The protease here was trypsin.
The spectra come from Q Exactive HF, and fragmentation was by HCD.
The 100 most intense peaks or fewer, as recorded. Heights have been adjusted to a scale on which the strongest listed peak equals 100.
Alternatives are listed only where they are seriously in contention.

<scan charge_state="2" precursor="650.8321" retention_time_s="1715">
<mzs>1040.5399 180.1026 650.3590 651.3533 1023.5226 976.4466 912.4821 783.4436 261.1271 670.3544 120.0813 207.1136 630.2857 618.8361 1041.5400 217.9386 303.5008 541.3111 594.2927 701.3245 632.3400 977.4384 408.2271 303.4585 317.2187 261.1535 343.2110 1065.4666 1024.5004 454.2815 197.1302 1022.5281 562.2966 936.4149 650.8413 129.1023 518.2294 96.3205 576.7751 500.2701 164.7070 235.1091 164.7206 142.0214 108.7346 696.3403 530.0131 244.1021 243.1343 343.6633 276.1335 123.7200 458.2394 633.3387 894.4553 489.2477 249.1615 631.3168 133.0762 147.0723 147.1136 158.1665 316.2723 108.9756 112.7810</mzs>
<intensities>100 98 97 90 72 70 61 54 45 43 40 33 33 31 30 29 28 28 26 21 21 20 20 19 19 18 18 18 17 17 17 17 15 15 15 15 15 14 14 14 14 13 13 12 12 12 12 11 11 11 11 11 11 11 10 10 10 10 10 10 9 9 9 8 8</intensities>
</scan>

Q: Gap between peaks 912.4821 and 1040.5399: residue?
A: The observed gap, 128.0578, agrees with the residue mass of glutamine (Q), 128.0586.

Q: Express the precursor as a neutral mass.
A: Take the m/z, subtract 1.00728, multiply what remains by 2, and you get 1299.650 Da.

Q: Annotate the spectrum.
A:
ion	m/z
y1+ +K	147.1136
y3+ +GI	317.2187
y4+ +H	454.2815
y5+ +S	541.3111
y6+ +E	670.3544
y7+ +I	783.4436
y8+ +E	912.4821
y9+ +Q	1040.5399
y10++ +M(ox)	594.2927
b2+ +IM(ox)	261.1271
b4+ +QE	518.2294
b5+ +I	631.3168
y1-H2O+	129.1023
y9-H2O+	1022.5281
y9-NH3+	1023.5226
y10-CH4SO++	562.2966
b2-CH4SO+	197.1302
prec-CH4SO++	618.8361
y9+ M+1	1041.5400

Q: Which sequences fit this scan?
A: IM(ox)QEIESHGIK (confidence 99%)

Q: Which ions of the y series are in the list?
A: y1, y3, y4, y5, y6, y7, y8, y9 and y10.

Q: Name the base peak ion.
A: Peak at m/z 1040.5399, assigned y9+: the last 9 residues (QEIESHGIK), charge 1+.

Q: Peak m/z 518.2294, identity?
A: The annotation at m/z 518.2294 is b4+, which stands for the first 4 residues (IMQE), charge 1+.